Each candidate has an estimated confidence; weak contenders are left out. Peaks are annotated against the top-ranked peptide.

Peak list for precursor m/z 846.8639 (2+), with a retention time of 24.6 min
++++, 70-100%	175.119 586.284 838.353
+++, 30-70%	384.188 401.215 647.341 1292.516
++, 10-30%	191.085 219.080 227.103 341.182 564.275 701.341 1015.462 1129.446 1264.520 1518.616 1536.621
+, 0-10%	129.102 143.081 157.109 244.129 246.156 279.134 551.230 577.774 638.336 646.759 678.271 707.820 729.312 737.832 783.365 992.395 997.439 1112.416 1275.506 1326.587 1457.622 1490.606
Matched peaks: y1 (175.119), y3 (401.215), y4 (564.275), y5 (701.341), y8 (1015.462), y9^2 (586.284), y12^2 (737.832), b2 (219.080), b6 (678.271), b9 (992.395), b10 (1129.446), b11 (1292.516), b11^2 (646.759), b13 (1518.616), y1-H2O (157.109), y3-NH3 (384.188), y8-H2O (997.439), y9-NH3^2 (577.774), y11-NH3 (1326.587), y12-NH3 (1457.622), y12-NH3^2 (729.312), b10-NH3 (1112.416), a2 (191.085), a11 (1264.520), parent-NH3^2 (838.353), internal PE (227.103)
Rank 1: SMMGDREGQHYPER, 99%
Calculated mass: 1691.7144 Da | Mass error: -0.7 ppm | Explained intensity: 83% | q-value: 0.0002 | Protein's organism: Mus musculus | Order taken from the database: S1-M2, M3-D5, E7-Q9, P12-E13

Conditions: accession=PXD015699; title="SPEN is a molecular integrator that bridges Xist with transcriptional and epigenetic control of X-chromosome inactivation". Biological source: Mus musculus. Experimental condition: material: nuclear extract; extract: GFP-trap immunoprecipitate. The sample was digested using trypsin. Tandem mass spectra were obtained on Q Exactive HF-X by means of HCD fragmentation.